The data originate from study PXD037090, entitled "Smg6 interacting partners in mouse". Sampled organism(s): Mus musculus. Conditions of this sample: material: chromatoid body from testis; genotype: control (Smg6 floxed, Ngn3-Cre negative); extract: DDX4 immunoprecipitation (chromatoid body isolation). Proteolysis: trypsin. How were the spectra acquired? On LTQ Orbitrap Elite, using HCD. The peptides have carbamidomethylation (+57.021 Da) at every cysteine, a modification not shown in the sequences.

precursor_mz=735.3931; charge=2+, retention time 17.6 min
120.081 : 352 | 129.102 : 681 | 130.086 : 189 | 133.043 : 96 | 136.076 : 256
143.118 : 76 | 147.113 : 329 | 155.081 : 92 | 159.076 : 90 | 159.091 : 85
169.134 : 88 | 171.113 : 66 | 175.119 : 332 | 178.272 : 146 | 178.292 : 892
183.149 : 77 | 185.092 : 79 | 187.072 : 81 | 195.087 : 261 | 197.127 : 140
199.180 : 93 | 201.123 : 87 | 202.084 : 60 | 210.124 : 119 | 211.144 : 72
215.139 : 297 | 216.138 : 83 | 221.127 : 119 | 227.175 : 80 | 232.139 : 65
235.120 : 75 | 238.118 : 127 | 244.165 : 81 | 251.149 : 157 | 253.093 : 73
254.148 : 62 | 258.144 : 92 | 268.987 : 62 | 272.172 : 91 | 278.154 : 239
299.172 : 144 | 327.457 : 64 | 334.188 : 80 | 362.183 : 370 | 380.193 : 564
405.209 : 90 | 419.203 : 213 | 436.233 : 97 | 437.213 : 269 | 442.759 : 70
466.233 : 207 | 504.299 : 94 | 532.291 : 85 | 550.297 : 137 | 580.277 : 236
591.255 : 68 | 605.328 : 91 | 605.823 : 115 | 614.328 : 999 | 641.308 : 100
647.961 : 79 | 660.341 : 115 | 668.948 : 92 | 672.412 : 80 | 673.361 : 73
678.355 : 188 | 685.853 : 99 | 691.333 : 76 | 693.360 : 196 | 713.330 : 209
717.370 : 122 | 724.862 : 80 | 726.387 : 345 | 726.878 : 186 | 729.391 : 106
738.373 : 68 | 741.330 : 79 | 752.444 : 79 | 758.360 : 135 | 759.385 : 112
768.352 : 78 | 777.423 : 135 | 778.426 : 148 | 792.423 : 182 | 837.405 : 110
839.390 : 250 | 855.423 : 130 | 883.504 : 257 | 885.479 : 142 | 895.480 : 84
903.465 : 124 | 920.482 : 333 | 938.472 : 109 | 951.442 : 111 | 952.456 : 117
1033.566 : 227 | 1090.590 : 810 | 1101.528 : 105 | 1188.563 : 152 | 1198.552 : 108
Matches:
- ELHGIQVLNSTMK (confidence 99%)
Mods: none
Theoretical neutral mass: 1468.7708 Da
Bond coverage: 10 of 12
Species: Mus musculus
Neutral mass: 1468.772 Da
Fragment assignments:
mz,ion
129.102,y1-H2O
130.086,y1-NH3
143.118,internal GI-CO
147.113,y1
171.113,internal GI
195.087,internal HG
202.084,internal NS
215.139,a2
251.149,internal LH
278.154,y2
299.172,internal GIQ
362.183,b3-H2O
380.193,b3
419.203,b4-H2O
437.213,b4
466.233,y4
532.291,b5-H2O
550.297,b5
580.277,y5
605.328,y11-H2O 2+
605.823,y11-NH3 2+
614.328,y11 2+
660.341,b6-H2O
678.355,b6
693.360,y6
726.387,parent-H2O 2+
726.878,parent-NH3 2+
777.423,b7
792.423,y7
903.465,y8-NH3
920.482,y8
1033.566,y9
1090.590,y10